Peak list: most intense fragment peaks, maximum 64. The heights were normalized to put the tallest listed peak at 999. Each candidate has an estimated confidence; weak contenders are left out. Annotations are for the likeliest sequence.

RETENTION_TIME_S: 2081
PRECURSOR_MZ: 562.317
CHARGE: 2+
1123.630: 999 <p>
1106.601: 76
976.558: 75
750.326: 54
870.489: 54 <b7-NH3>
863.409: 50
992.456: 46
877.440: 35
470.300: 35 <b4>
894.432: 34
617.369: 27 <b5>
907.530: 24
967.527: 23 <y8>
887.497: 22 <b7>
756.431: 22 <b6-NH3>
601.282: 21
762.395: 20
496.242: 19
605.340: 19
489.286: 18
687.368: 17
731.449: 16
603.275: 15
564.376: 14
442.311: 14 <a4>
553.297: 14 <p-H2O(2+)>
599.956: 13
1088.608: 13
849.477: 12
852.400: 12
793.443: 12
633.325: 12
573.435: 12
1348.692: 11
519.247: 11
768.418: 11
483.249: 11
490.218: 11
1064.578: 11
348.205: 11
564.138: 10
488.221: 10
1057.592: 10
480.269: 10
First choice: RSLLFRNAF
How sure: 0.90
Modified residues: none; Formula: C52H82N16O12; Theoretical neutral mass: 1122.6298 Da; Share of listed intensity explained: 62%; Cleavages seen: 4 of 8; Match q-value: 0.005

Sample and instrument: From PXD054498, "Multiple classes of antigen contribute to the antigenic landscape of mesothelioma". Sample source (organism): Homo sapiens. Recorded for this sample: material: pleural effusion cells; clinical group: epithelioid malignant pleural mesothelioma; extract: HLA class I peptides (W6/32 immunoprecipitation). Digestion: none; peptides measured without protease treatment. Analysis was carried out on Bruker Daltonics timsTOF series.